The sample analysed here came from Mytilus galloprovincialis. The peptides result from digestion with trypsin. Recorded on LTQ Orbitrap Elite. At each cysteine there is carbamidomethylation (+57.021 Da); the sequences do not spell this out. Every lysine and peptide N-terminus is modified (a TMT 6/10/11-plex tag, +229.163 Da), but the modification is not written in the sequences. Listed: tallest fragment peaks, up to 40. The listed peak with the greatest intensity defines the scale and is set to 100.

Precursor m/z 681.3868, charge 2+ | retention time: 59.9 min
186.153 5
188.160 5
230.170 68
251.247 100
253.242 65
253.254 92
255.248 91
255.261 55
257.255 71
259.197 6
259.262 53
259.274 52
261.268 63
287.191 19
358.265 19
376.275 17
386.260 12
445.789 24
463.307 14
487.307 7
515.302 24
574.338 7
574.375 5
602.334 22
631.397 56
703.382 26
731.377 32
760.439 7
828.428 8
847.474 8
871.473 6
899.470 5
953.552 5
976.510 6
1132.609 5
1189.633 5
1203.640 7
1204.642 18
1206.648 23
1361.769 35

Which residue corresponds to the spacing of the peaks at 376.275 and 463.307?
gap=87.032; residue=serine (S); residue mass=87.032

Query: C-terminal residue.
That is lysine (K).

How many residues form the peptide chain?
It has 9 residues.

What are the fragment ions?
376.28: y1+
463.31: y2+
631.40: y4+
760.44: y5+
847.47: y6+
976.51: y7+
287.19: b1+
386.26: b2+
515.30: b3+
602.33: b4+
731.38: b5+
828.43: b6+
899.47: b7+
259.20: a1+
358.27: a2+
487.31: a3+
574.34: a4+
703.38: a5+
871.47: a7+
1361.77: p+
230.17: cleaved tag

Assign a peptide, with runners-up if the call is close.
GVESEPASK
Chance of being right: 99%

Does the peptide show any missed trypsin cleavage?
None were missed.

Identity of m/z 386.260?
m/z 386.260 corresponds to b2+, i.e. the first 2 residues (GV), charge 1+.

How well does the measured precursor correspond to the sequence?
m/z (calc) = 681.3875; error = -1.0 ppm.